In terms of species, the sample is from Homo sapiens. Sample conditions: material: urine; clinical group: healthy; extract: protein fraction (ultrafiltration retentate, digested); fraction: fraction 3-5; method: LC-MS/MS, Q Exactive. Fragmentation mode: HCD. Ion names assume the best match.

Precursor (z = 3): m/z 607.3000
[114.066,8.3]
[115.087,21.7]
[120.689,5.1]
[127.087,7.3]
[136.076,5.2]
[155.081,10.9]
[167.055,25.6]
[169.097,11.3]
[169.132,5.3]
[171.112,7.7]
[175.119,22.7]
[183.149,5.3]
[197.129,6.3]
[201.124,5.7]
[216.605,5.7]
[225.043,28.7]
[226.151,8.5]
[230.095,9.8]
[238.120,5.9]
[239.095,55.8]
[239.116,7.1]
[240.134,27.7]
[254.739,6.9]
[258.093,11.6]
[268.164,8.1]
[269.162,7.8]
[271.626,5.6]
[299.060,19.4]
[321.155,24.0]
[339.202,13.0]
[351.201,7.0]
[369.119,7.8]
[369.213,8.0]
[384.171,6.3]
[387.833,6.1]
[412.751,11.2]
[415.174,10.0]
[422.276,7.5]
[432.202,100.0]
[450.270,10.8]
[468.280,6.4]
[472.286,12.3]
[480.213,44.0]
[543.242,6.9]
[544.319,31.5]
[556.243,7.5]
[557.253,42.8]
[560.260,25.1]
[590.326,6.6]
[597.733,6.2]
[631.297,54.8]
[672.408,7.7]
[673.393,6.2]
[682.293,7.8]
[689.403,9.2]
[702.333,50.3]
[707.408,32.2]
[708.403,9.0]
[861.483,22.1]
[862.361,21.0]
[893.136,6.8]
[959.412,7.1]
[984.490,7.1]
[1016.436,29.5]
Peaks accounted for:
  127.087 int PG-CO
  155.081 int PG
  169.097 int PA
  169.132 a2
  175.119 y1
  197.129 b2
  201.124 int LS
  216.605 y3 2+
  230.095 int PC(cam)-CO
  240.134 int PAA
  258.093 int PC(cam)
  268.164 b3
  339.202 b4
  369.213 int APLS
  415.174 y3-NH3
  432.202 y3
  450.270 int PAAPL
  480.213 y8 2+
  557.253 y10 2+
  560.260 y4
  631.297 y5
  689.403 b8-H2O
  702.333 y6
  707.408 b8
  861.483 b10
  862.361 y7
  959.412 y8
  1016.436 y9
ID: VPAAPLSAPGPC(cam)AAQPC(cam)R
ID confidence: 0.90
Could also be: -
Modifications: carbamidomethylation on C12 and carbamidomethylation on C17
Elemental formula: C77H126N24O23S2
Monoisotopic mass: 1818.8869 Da
Bonds covered: 12 of 17
Protein: Delta and Notch-like epidermal growth factor-related receptor (DNER, Q8NFT8)
Taxon: Homo sapiens
Measured neutral mass: 1818.878 Da
Residues whose order the peaks leave open: V1-P2, P5-A8, P16-C17